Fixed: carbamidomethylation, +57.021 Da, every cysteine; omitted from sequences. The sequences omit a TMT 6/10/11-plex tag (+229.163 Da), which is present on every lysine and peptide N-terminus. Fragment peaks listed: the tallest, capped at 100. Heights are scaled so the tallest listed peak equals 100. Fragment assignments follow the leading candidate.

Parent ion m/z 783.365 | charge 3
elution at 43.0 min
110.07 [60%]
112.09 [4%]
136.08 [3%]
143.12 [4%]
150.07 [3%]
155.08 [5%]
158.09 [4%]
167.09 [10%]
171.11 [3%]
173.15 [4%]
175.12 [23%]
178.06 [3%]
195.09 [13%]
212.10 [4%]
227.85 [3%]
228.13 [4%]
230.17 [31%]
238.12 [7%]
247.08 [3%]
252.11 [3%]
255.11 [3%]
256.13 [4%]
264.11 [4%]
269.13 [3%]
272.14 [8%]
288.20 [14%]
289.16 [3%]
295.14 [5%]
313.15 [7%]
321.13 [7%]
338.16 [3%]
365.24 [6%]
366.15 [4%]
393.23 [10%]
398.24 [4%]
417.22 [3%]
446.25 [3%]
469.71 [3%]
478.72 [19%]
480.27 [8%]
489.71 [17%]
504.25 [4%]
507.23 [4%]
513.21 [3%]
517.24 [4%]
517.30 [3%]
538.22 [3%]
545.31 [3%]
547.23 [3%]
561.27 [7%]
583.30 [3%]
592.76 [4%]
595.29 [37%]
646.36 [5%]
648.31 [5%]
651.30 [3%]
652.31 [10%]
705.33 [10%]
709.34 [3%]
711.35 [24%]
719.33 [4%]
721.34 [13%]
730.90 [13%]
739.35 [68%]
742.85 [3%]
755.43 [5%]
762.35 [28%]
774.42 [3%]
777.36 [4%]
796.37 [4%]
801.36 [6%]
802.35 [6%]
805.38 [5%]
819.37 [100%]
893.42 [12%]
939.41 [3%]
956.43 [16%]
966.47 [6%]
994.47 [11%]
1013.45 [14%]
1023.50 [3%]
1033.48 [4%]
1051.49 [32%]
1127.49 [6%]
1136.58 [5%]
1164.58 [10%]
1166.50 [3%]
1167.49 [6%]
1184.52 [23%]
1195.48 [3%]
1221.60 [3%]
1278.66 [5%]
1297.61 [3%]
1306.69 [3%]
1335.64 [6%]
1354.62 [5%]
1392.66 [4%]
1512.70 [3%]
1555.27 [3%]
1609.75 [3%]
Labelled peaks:
- 175.12: y1+
- 289.16: y2+
- 417.22: y4+
- 504.25: y5+
- 561.27: y6+
- 648.31: y7+
- 705.33: y8+
- 762.35: y9+
- 819.37: y10+
- 956.43: y11+
- 478.72: y11++
- 1013.45: y12+
- 507.23: y12++
- 1127.49: y13+
- 1184.52: y14+
- 592.76: y14++
- 1297.61: y15+
- 1354.62: y16+
- 1512.70: y18+
- 1609.75: y19+
- 805.38: y19++
- 393.23: b1+
- 480.27: b2+
- 595.29: b3+
- 652.31: b4+
- 739.35: b5+
- 893.42: b7+
- 994.47: b8+
- 1051.49: b9+
- 1164.58: b10+
- 1221.60: b11+
- 1335.64: b12+
- 1392.66: b13+
- 158.09: y1-NH3+
- 272.14: y2-NH3+
- 801.36: y10-H2O+
- 802.35: y10-NH3+
- 939.41: y11-NH3+
- 469.71: y11-H2O++
- 1166.50: y14-H2O+
- 1167.49: y14-NH3+
- 719.33: y17-H2O++
- 796.37: y19-H2O++
- 721.34: b5-H2O+
- 1033.48: b9-H2O+
- 365.24: a1+
- 711.35: a5+
- 966.47: a8+
- 1023.50: a9+
- 1136.58: a10+
- 777.36: prec-H2O+++
- 143.12: internal GI-CO
- 155.08: internal PG
- 167.09: internal GH-CO
- 171.11: internal GI
- 195.09: internal GH
- 228.13: internal GIG
- 238.12: internal PGT-H2O
- 252.11: internal GHG
- 256.13: internal PGT
- 313.15: internal PGTG
- 366.15: internal GNGH
- 110.07: imm(H)
- 112.09: imm(R-NH3)
- 136.08: imm(Y)
- 230.17: cleaved tag
Top hit: YSDGSPGTGIGNGHGGGSGSGANR, confident, 99%
Formula: C91[13C]4H147N32[15N]O37
Residues whose order the peaks leave open: G21-A22

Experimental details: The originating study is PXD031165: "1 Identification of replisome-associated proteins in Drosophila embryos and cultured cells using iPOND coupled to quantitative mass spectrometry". Sample species: Drosophila melanogaster. EdU pulse (about 10 min) or thymidine chase (30 min), formaldehyde fixation, click biotinylation, streptavidin capture; trypsin digestion, TMT10plex labelling, MudPIT LC-MS/MS on Exploris 480 (embryos) or Q Exactive HF (S2 cells), Proteome Discoverer search results. Sample conditions: extract: iPOND streptavidin pull-down of EdU-labelled nascent chromatin; multiplexed conditions: EdU pulse and thymidine chase replicates. The proteins had been digested by trypsin. Precursors were fragmented using HCD.